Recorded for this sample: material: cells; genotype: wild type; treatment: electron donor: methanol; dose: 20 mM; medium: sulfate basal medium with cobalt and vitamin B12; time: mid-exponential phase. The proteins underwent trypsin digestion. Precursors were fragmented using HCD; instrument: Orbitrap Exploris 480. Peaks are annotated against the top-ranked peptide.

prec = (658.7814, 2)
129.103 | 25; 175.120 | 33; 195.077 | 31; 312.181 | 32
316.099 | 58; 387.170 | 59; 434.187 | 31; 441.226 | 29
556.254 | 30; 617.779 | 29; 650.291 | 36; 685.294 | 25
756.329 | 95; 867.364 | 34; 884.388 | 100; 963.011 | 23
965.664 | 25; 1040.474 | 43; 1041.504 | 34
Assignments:
- 175.12: y1 +R
- 312.18: y2 +H
- 441.23: y3 +E
- 556.25: y4 +D
- 685.29: y5 +E
- 756.33: y6 +A
- 884.39: y7 +Q
- 1040.47: y9 +GV
- 867.36: y7-NH3
- 434.19: y7-NH3(2+)
- 316.10: b3-H2O
Likeliest peptide: EM[Oxidation]GVQAEDEHR (99%)
Modifications: oxidation on M2; Bond coverage: 8 of 10; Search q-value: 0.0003; From protein: UDP-N-acetylmuramoyl-tripeptide--D-alanyl-D-alanine ligase (murF, A0A4V0YQL1); Residues: 369-379; Measured neutral mass: 1315.548 Da; Residues the ladder does not order: E1-M2, G3-V4